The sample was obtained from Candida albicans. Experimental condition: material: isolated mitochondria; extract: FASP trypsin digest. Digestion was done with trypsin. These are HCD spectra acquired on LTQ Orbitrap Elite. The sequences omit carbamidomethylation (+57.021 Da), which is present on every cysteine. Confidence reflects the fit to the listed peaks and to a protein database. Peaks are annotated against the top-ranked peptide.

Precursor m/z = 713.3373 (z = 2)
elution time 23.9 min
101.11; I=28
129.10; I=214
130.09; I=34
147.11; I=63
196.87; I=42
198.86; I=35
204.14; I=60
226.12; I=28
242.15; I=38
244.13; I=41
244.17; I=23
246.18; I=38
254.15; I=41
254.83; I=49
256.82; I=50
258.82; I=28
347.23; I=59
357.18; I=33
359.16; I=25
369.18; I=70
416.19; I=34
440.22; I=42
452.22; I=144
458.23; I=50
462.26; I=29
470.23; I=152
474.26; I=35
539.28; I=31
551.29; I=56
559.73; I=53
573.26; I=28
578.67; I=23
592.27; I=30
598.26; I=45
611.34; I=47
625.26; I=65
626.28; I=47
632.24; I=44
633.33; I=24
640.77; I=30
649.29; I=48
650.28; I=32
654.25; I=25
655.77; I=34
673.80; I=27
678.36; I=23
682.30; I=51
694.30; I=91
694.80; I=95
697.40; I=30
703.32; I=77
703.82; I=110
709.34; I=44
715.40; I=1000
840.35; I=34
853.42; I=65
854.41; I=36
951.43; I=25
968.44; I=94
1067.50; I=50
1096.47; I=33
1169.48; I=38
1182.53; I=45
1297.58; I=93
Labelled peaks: none
Peptide matches: no confident match
Measured neutral mass: 1424.660 Da